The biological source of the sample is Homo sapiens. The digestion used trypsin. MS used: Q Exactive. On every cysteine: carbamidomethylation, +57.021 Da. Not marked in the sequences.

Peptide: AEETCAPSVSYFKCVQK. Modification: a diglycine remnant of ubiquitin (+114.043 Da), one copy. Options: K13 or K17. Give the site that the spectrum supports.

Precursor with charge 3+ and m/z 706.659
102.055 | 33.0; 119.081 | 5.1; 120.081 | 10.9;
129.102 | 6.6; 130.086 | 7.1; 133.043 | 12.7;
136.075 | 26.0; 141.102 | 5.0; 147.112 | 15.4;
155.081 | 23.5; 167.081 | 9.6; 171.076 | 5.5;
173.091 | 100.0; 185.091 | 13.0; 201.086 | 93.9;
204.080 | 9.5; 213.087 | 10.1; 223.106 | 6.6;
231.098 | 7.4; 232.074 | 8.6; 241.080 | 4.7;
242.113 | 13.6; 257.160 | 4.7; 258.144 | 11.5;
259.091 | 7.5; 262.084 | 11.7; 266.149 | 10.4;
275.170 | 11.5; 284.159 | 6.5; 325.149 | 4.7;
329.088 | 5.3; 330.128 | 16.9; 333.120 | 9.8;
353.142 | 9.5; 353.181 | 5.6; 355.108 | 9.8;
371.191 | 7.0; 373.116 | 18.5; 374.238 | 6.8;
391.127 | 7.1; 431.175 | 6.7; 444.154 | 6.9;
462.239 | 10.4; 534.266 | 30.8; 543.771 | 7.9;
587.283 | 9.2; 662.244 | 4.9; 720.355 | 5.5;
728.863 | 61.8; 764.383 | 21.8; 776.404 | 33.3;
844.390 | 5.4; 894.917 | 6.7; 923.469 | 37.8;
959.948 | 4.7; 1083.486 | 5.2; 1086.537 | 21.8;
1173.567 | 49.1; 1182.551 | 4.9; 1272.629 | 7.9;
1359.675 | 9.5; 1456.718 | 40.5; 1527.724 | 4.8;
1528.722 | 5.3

The site turns out to be K13: AEETCAPSVSYFK(gg)CVQK. The evidence from y1 at 147.112, y2 at 275.170 and y4 at 534.266 fits K13 and not K17.

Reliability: 0.99
Fragment ions: immonium E at 102.055 | immonium F at 120.081 | y1-H2O at 129.102 | y1-NH3 at 130.086 | immonium C(cam) at 133.043 | immonium Y at 136.075 | y1 at 147.112 | internal PS-H2O at 167.081 | a2 at 173.091 | internal PS at 185.091 | b2 at 201.086 | internal CA-CO at 204.080 | internal ET-H2O at 213.087 | internal ET at 231.098 | internal CA at 232.074 | internal EE-H2O at 241.080 | y2-H2O at 257.160 | y2-NH3 at 258.144 | internal EE at 259.091 | internal TC at 262.084 | internal PSV-H2O at 266.149 | y2 at 275.170 | internal PSV at 284.159 | b3 at 330.128 | internal TCA at 333.120 | internal PSVS at 371.191 | internal ETC-H2O at 373.116 | y3 at 374.238 | internal ETC at 391.127 | b4 at 431.175 | y6(2+) at 462.239 | y4 at 534.266 | y7(2+) at 543.771 | y8(2+) at 587.283 | b6 at 662.244 | y11-NH3(2+) at 720.355 | y11(2+) at 728.863 | y12(2+) at 764.383 | y5 at 776.404 | y13(2+) at 844.390 | y14(2+) at 894.917 | y6 at 923.469 | y7 at 1086.537 | y8 at 1173.567 | y9 at 1272.629 | y10 at 1359.675 | y11 at 1456.718